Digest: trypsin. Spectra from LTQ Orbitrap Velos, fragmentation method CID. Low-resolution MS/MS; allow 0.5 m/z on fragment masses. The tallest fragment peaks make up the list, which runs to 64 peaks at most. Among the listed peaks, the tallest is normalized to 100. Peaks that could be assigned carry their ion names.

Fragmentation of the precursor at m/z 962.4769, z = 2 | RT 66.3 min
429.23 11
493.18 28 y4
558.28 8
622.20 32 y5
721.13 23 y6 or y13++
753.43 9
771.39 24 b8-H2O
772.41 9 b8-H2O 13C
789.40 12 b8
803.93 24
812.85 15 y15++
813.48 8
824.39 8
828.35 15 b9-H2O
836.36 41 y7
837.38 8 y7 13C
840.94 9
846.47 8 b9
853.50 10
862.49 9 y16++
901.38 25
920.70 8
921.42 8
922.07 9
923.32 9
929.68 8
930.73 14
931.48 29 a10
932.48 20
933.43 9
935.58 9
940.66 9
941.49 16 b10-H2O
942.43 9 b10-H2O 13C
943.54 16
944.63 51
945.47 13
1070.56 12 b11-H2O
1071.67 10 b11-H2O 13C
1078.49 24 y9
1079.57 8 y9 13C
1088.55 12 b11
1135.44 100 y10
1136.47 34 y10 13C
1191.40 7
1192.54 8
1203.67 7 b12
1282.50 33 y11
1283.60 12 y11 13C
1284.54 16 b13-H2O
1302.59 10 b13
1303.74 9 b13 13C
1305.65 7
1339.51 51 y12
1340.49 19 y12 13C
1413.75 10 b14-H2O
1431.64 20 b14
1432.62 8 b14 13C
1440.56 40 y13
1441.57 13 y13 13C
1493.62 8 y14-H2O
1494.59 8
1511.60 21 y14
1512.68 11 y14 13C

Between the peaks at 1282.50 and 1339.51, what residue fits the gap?
Observed 57.01, residue mass 57.02, matched to glycine (G).

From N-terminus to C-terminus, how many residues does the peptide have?
It has 18 residues.

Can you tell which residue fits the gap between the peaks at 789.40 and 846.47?
The separation is 57.07, consistent with glycine (G) at residue mass 57.02.

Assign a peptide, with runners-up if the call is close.
VTVLATGFGLEDVEGM(ox)NR (prob. 99%)

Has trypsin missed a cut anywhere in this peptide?
No, none.

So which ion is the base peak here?
The peak at m/z 1135.44 is the ion y10, which here means the last 10 residues (GLEDVEGMNR), charge 1+.

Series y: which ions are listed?
y4, y5, y7, y9, y10, y11, y12, y13, y14, y15 and y16.

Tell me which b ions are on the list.
b8, b9, b11, b12, b13 and b14.